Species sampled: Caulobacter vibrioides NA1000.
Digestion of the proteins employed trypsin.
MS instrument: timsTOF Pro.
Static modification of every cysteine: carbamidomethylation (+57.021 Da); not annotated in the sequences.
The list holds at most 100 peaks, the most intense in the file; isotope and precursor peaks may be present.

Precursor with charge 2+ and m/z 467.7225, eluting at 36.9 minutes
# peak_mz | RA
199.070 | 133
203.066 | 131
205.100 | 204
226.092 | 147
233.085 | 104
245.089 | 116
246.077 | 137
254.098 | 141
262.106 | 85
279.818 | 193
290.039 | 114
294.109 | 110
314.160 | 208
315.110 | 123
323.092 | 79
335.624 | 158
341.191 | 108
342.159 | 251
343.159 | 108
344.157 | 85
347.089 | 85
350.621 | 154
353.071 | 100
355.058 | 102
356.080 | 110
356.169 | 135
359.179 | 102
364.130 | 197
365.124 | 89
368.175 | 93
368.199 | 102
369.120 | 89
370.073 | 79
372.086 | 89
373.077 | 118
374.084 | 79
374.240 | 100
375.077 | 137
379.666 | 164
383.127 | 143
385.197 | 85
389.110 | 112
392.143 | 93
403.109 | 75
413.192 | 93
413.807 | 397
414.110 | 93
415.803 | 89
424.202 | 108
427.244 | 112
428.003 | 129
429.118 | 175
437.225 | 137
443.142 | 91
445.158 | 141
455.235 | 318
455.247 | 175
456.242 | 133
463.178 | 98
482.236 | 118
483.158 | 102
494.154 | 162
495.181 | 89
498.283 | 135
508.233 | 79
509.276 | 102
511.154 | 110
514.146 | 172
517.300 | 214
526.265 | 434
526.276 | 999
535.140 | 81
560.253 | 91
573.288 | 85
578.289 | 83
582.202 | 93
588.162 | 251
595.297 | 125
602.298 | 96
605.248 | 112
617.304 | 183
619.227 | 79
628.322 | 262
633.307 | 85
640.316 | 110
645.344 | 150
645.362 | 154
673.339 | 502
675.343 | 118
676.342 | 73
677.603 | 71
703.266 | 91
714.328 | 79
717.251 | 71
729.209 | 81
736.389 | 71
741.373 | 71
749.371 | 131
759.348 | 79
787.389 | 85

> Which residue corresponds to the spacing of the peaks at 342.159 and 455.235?
Delta = 113.076; match: leucine or isoleucine (L/I) (residue mass 113.084).

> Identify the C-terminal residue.
Glutamate, i.e. E.

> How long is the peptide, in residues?
A total of 8 residues.

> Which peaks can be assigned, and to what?
262.106 → y2
314.160 → a3
342.159 → b3
343.159 → b3 M+1
385.197 → b7-H2O^2+
392.143 → y3-NH3
427.244 → a4
437.225 → b4-H2O
455.235 → b4
456.242 → b4 M+1
463.178 → y4-NH3
498.283 → a5
526.276 → b5
673.339 → b6
787.389 → b7

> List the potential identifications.
* HGFLAFNE, fairly high, 95%

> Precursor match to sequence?
The mass error is -4.3 ppm, as the calculated m/z is 467.7245.

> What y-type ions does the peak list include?
y2.

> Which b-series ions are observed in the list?
b3, b4, b5, b6 and b7.

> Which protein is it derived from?
Ribonuclease E (rne, A0A0H3CAR6), residues 66 to 73.